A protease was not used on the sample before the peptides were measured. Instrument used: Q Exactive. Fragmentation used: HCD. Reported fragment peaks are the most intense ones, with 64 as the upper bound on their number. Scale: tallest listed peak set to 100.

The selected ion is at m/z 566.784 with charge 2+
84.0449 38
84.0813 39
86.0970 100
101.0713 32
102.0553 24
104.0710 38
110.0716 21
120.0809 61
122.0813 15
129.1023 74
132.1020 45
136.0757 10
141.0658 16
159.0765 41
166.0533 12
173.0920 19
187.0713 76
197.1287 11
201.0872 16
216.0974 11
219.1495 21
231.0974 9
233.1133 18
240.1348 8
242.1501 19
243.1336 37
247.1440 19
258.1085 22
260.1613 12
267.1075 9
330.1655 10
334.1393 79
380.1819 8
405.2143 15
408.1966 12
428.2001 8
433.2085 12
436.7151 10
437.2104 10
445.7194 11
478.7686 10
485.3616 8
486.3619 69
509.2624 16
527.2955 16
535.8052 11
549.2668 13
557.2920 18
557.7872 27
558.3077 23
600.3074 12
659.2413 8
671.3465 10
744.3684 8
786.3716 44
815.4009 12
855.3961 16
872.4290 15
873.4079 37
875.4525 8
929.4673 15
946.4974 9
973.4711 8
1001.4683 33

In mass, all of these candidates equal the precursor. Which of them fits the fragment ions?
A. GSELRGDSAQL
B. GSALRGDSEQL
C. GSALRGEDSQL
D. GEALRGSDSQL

Answer: D

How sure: 99%
What each peak is:
84.0449	immonium E-H2O
86.0970	immonium L/I
101.0713	immonium Q
102.0553	immonium E
132.1020	y1+
159.0765	a2+
187.0713	b2+
242.1501	y2-H2O+
243.1336	y2-NH3+
258.1085	b3+
260.1613	y2+
330.1655	y3-NH3+
428.2001	b9-H2O++
437.2104	b9++
527.2955	b5+
671.3465	b7+
744.3684	y7-H2O+
786.3716	b8+
855.3961	b9-H2O+
873.4079	b9+
875.4525	y8+
929.4673	y9-NH3+
946.4974	y9+
973.4711	a10+
1001.4683	b10+